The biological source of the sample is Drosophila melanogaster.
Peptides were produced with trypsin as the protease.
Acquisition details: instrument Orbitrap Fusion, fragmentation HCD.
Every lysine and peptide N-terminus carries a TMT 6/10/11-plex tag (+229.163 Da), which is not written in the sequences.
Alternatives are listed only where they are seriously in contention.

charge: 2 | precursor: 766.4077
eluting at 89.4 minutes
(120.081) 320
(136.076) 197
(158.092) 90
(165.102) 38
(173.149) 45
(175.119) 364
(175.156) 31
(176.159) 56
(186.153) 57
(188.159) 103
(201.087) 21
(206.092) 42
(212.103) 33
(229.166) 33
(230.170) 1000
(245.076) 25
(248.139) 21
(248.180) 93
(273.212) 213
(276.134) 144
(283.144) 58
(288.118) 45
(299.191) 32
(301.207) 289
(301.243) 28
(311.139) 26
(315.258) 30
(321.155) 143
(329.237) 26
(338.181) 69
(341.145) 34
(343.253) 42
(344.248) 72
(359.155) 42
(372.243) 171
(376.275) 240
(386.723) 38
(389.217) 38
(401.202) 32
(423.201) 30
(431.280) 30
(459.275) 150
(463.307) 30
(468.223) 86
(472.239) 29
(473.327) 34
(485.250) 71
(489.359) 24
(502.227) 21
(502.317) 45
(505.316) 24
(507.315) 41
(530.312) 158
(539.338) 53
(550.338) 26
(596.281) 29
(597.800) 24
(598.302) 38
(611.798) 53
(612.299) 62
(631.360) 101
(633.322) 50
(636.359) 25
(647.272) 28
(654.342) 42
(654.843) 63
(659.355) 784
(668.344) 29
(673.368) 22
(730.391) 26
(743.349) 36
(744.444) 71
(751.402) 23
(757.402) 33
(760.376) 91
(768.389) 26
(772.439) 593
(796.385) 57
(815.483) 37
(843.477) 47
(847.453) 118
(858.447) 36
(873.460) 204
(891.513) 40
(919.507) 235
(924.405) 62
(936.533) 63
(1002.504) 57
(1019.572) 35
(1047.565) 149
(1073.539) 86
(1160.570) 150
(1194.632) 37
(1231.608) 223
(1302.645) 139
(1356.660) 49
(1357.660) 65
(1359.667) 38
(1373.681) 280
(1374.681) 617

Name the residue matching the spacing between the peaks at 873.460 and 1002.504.
Subtraction gives 129.044, which matches the residue mass of glutamate (E) (129.043).

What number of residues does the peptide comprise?
11 residues.

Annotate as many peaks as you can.
120.08 imm F, 136.08 imm Y, 158.09 y1-NH3, 175.12 y1, 201.09 AE internal, 230.17 whole tag, 248.14 FQ-CO internal, 273.21 a1, 276.13 FQ internal, 283.14 FY-CO internal, 288.12 SAE internal, 301.21 b1, 311.14 FY internal, 321.16 y2-NH3, 338.18 y2, 344.25 a2, 359.16 ASAE internal, 372.24 b2, 389.22 IFQ internal, 401.20 SAEI internal, 423.20 FQF internal, 431.28 a3, 459.28 b3, 468.22 y3-NH3, 485.25 y3, 502.32 a4, 530.31 b4, 596.28 y4-NH3, 631.36 a5, 659.36 b5, 743.35 y5-NH3, 744.44 a6, 757.40 precursor-H2O^2+, 760.38 y5, 772.44 b6, 873.46 y6, 891.51 a7, 919.51 b7, 1002.50 y7, 1019.57 a8, 1047.57 b8, 1073.54 y8, 1160.57 y9, 1194.63 b9, 1231.61 y10

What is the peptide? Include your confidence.
AASAEIFQFYR (near certain, 99%)

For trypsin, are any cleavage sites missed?
No.

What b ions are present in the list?
b1, b2, b3, b4, b5, b6, b7, b8 and b9.

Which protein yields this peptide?
GM01970p (Rrp46, Q95TW1), residues 201 to 211.